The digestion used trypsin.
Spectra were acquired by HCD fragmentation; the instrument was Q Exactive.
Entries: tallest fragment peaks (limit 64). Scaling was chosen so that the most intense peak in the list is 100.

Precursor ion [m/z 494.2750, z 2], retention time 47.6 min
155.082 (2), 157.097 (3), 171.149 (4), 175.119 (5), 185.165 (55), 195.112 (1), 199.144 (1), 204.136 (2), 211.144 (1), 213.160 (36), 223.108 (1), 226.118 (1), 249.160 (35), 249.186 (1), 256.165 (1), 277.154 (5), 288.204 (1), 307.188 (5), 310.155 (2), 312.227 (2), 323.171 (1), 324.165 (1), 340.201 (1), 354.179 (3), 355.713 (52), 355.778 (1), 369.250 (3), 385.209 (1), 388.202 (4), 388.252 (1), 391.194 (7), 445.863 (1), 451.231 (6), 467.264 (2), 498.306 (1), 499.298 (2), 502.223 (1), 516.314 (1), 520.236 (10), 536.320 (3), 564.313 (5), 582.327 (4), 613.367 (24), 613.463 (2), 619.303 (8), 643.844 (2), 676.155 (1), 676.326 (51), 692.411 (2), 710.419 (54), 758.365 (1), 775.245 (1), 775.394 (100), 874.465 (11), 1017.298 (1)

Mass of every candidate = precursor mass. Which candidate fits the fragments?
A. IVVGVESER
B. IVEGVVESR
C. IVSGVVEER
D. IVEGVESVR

Best fit: A

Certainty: confident, 99%
Marked peaks:
157.097: VG internal
171.149: VV-CO internal
175.119: y1
185.165: a2
199.144: VV internal
213.160: b2
256.165: VVG internal
310.155: y5(2+)
312.227: b3
369.250: b4
385.209: VGVE internal
388.202: y7(2+)
391.194: y3
502.223: y4-H2O
520.236: y4
619.303: y5
676.326: y6
758.365: y7-NH3
775.394: y7
874.465: y8